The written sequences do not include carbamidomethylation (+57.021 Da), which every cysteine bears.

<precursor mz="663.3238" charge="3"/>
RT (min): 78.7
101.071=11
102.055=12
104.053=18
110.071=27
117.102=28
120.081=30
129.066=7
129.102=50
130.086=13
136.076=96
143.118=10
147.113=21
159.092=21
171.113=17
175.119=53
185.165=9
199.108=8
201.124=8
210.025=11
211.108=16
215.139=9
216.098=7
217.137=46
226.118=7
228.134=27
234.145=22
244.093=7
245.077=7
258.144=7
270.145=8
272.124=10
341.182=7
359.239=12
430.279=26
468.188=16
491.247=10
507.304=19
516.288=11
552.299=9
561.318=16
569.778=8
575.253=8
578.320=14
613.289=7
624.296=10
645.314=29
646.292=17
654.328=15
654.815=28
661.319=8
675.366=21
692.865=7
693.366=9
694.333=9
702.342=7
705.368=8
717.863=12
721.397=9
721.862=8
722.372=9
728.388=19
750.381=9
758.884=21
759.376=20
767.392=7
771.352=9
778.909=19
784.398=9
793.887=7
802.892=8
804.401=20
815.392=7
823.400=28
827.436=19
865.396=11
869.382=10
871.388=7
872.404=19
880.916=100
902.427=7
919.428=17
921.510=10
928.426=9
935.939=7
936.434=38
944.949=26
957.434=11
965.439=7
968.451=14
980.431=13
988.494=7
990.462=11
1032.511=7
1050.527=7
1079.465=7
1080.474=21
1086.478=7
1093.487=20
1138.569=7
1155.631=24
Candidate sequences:
- VQDELRQEADENMAALR (99%)
Formula: C80H134N26O31S; Calculated mass: 1986.9429 Da; Intensity explained: 32%; Bond coverage: 14 of 16; Neutral mass: 1986.950 Da
Assignments:
mz,ion
880.92,y15++
175.12,y1
936.43,y16-NH3++
823.40,y14++
228.13,b2
430.28,y4
944.95,y16++
758.88,y13++
675.37,y6
804.40,y7
872.40,y15-NH3++
104.05,Imm-M
919.43,y8
211.11,b2-NH3
561.32,y5
102.06,Imm-E
359.24,y3
990.46,y9
101.07,Imm-Q
624.30,y11++
750.38,y13-NH3++
702.34,y12++
935.94,y16-H2O++

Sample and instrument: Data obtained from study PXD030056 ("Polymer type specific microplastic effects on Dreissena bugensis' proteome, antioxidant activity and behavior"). This one is from Dreissena rostriformis bugensis. Conditions of this sample: material: digestive gland. The peptides come from proteins digested with trypsin. Acquisition instrument: Q Exactive HF-X.